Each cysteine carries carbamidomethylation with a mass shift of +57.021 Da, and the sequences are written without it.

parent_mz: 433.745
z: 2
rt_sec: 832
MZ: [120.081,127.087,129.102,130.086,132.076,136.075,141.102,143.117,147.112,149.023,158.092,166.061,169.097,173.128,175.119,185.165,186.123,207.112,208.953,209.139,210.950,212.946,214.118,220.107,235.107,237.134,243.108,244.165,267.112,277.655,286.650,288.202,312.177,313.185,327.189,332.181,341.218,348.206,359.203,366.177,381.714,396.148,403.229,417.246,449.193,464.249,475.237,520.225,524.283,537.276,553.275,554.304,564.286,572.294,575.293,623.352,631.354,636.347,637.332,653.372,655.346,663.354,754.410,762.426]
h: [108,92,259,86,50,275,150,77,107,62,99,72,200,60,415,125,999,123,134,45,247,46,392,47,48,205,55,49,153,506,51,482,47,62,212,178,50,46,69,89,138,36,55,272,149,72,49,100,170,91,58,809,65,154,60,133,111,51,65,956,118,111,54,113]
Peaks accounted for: 186.123 a2; 653.372 y5; 554.304 y4; 277.655 y4++; 288.202 y2; 175.119 y1; 214.118 b2; 417.246 y3; 327.189 y5++; 237.134 internal VH; 158.092 y1-NH3; 537.276 y4-NH3; 366.177 internal VHE; 313.185 b3; 636.347 y5-NH3; 209.139 internal VH-CO
Assignment: NVVHELR
Posterior probability: 99%
Molecular formula: C37H63N13O11 | Bond coverage: 5 of 6 | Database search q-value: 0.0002 | Protein match: Cytoplasmic dynein 1 heavy chain 1 (DYNC1H1, Q14204) | Location: 957-963 | Neutral mass: 865.475 Da | Stretches of unproven order: N1-V2

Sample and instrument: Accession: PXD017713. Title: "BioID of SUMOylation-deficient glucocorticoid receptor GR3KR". The sample analysed here came from Homo sapiens. Conditions of this sample: strain: Flp-In 293 T-REx; material: cells; genotype: BirA*-GR3KR SUMOylation-deficient glucocorticoid receptor (K277,293,703R), tetracycline-inducible; treatment: dexamethasone; time: 6 h; extract: Strep-Tactin biotin pull-down. Protein digestion was performed with trypsin. Peptides were fragmented with HCD and the spectra were recorded on LTQ Orbitrap Elite.